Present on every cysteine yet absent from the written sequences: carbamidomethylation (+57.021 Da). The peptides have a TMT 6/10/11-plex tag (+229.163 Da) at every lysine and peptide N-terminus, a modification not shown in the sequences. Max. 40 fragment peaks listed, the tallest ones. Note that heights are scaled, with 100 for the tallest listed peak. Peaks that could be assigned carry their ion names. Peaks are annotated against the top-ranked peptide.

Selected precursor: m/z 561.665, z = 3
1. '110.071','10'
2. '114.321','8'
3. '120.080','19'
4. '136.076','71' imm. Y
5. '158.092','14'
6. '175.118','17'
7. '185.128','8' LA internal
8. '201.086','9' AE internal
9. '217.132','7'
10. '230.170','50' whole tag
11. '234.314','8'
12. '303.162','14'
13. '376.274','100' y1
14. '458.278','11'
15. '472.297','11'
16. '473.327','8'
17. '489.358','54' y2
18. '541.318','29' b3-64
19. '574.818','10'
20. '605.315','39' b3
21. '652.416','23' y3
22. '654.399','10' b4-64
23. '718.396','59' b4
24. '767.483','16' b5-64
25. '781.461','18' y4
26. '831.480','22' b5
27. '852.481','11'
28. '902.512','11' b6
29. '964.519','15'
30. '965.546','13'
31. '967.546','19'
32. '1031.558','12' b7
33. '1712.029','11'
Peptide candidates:
* M(ox)LDILAEYLK (99%)
Formula: C72[13C]8H133N13[15N]2O21S | Matched intensity: 72% | Precursor neutral mass: 1681.973 Da

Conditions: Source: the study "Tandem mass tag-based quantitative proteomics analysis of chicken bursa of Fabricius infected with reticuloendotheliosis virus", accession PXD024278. This sample is of Gallus gallus origin. Recorded for this sample: strain: specific-pathogen-free chicken; material: bursa of Fabricius; fraction: 5. The proteins underwent trypsin digestion. Tandem mass spectra were obtained on Q Exactive Plus by means of HCD fragmentation.